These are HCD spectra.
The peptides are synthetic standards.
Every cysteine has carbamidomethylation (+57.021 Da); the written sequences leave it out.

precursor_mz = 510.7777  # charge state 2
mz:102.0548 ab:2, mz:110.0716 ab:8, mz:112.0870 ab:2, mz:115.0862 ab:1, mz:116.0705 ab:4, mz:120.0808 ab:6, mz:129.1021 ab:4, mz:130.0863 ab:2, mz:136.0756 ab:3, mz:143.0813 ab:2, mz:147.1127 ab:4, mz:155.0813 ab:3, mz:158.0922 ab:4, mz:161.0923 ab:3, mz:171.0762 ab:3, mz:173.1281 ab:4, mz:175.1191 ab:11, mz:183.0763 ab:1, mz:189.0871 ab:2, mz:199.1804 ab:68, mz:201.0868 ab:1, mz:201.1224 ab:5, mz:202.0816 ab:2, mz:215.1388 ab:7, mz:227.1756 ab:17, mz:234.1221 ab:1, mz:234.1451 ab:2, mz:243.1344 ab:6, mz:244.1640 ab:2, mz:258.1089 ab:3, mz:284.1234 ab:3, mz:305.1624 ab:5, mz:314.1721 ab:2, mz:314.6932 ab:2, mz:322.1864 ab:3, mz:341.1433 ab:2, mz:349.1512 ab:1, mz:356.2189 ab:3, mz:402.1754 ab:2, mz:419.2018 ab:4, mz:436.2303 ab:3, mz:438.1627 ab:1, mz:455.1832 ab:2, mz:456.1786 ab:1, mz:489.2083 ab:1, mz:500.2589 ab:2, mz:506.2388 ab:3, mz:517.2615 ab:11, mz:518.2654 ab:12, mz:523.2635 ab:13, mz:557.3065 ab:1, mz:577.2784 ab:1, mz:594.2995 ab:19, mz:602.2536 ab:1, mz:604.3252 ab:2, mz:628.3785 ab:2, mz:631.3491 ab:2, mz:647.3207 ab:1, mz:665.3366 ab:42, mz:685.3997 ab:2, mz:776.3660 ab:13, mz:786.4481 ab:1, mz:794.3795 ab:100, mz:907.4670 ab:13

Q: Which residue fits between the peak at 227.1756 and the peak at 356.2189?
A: The difference is 129.0433, which corresponds to glutamate (E), residue mass 129.0426.

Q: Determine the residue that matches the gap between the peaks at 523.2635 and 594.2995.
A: The distance between the peaks is 71.0360, which fits the residue mass of alanine (A), 71.0371.

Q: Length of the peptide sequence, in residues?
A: 9 residues long.

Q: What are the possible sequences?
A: {"IIEAASNFR": "99%"}

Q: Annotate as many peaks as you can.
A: 794.3795 (y(7)), 199.1804 (a(2)), 665.3366 (y(6)), 594.2995 (y(5)), 227.1756 (b(2)), 907.4670 (y(8)), 776.3660 (y(7)-H2O), 523.2635 (y(4)), 175.1191 (y(1)), 215.1388 (int. IE-CO), 243.1344 (int. IE), 120.0808 (imm F), 305.1624 (y(2)-NH3), 419.2018 (y(3)-NH3), 158.0922 (y(1)-NH3), 506.2388 (y(4)-NH3), 356.2189 (b(3)), 436.2303 (y(3)), 322.1864 (y(2)), 143.0813 (int. AA), 102.0548 (imm E), 202.0816 (int. SN), 314.1721 (int. IEA), 112.0870 (imm R-NH3), 647.3207 (y(6)-H2O), 183.0763 (int. EA-H2O), 201.0868 (int. EA), 349.1512 (int. SNF), 577.2784 (y(5)-NH3), 115.0862 (int. AA-CO)

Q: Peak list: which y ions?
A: y1, y2, y3, y4, y5, y6, y7 and y8.

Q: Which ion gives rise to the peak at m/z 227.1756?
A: That's b(2) at m/z 227.1756, in other words the first 2 residues (II), charge 1+.